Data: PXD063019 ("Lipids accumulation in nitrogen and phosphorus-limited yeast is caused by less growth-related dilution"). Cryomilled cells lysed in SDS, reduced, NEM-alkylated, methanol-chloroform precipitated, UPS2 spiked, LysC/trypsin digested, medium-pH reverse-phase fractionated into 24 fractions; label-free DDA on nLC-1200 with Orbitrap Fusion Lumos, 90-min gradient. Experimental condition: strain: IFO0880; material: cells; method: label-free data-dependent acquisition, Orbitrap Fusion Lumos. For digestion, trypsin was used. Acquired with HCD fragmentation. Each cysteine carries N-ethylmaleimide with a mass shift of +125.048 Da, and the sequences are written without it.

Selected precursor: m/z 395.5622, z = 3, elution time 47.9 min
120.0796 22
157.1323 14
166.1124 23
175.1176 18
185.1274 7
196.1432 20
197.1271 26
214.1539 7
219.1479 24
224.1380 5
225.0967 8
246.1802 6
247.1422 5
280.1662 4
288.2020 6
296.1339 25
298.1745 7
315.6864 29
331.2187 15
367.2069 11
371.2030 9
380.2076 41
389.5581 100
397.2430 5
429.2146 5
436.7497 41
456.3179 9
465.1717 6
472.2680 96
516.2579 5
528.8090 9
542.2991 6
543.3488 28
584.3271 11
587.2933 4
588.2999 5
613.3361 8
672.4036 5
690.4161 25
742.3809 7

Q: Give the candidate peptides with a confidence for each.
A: QLALEALDRR, probability 0.99

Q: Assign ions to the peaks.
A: y1 +R (175.1176), y2 +R (331.2187), y2++ (166.1124), y4++ +LD (280.1662), y5++ +A (315.6864), y6++ +E (380.2076), y7++ +L (436.7497), y8++ +A (472.2680), y9++ +L (528.8090), y3-NH3 (429.2146), y4-NH3 (542.2991), y5-NH3 (613.3361), y6-NH3 (742.3809), y6-H2O++ (371.2030), b2-H2O (224.1380), a2 (214.1539), precursor-H2O+++ (389.5581), int(LA-CO) (157.1323), int(LA) (185.1274)

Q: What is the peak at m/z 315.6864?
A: The signal at m/z 315.6864 corresponds to y5++, namely the last 5 residues (ALDRR), charge 2+.

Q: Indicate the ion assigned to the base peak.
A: m/z 389.5581 corresponds to precursor-H2O+++, i.e. the whole peptide after loss of water.